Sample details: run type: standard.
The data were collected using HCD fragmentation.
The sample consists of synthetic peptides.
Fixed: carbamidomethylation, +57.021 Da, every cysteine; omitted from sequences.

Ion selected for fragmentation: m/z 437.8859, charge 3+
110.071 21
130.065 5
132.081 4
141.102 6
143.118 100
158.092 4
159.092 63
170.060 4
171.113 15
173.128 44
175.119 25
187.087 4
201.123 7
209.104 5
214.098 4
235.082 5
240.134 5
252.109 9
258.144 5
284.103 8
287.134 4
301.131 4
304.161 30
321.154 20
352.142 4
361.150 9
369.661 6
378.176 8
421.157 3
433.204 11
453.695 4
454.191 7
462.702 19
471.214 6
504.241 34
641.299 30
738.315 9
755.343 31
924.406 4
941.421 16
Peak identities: 110.071 imm H, 143.118 a(2), 158.092 y(1)-NH3, 159.092 imm W, 171.113 b(2), 173.128 int. LS-CO, 175.119 y(1), 201.123 int. LS, 209.104 int. HA, 240.134 b(3)-H2O, 252.109 int. NH, 258.144 b(3), 287.134 y(2)-NH3, 301.131 int. WN, 304.161 y(2), 321.154 y(5) 2+, 369.661 y(6)-NH3 2+, 378.176 y(6) 2+, 433.204 y(3), 462.702 y(7)-NH3 2+, 471.214 y(7) 2+, 504.241 y(4), 641.299 y(5), 738.315 y(6)-NH3, 755.343 y(6), 941.421 y(7)
What it could be:
- GLSLWNHAEER - 99%
PTMs: none
Explained intensity: 88%
Order taken from the database: G1-L2